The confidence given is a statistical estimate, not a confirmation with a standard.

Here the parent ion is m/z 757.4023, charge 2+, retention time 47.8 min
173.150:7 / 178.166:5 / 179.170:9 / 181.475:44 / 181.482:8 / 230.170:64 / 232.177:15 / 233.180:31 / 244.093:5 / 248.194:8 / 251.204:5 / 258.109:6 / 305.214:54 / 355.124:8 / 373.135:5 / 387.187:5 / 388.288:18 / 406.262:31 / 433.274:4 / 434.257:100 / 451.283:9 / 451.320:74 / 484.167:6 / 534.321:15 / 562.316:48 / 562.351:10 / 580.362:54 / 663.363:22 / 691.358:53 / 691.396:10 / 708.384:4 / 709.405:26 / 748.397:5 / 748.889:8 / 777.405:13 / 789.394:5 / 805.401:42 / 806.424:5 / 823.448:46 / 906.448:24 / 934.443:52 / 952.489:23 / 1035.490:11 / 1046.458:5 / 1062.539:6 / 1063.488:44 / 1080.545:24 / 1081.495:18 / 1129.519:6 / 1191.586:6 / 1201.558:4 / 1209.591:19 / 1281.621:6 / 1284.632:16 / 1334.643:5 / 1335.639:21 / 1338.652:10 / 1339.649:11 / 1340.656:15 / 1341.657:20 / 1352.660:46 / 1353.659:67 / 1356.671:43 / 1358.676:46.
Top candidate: [TMTpro]-EQENEEK[TMTpro] (prob. 0.99)
Monoisotopic mass: 1512.7917 Da | Share of listed intensity explained: 58% | Bonds covered: 6 of 6 | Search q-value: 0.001 | Measured neutral mass: 1512.790 Da
Peak identities: y1 at 451.320 | y2 at 580.362 | y3 at 709.405 | y4 at 823.448 | y5 at 952.489 | y6 at 1080.545 | b1 at 434.257 | b2 at 562.316 | b3 at 691.358 | b4 at 805.401 | b5 at 934.443 | b6 at 1063.488 | y2-H2O at 562.351 | y3-H2O at 691.396 | y4-NH3 at 806.424 | y6-H2O at 1062.539 | b6-NH3 at 1046.458 | a1 at 406.262 | a2 at 534.321 | a3 at 663.363 | a4 at 777.405 | a5 at 906.448 | a6 at 1035.490 | precursor-H2O++ at 748.397 | precursor-NH3++ at 748.889 | EN internal at 244.093 | QE internal at 258.109 | ENE-H2O internal at 355.124 | ENE internal at 373.135 | cleaved tag at 305.214

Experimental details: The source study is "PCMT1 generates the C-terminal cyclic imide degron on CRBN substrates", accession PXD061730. Species listed for the study: Homo sapiens and Mus musculus. Urea lysis, reduction and alkylation, methanol-chloroform precipitation, Lys-C/trypsin digestion, TMTpro 16-plex labelling, high-pH reverse-phase fractionation into 20 pooled fractions, LC-MS/MS on an Orbitrap Eclipse. The sample: run type: fraction series; material: hippocampus; tmt channels: wild type and Crbn knockout mice (4 each); fraction: 14. Proteins were cut into peptides with trypsin. Instrument: Orbitrap Eclipse (fragmentation by HCD).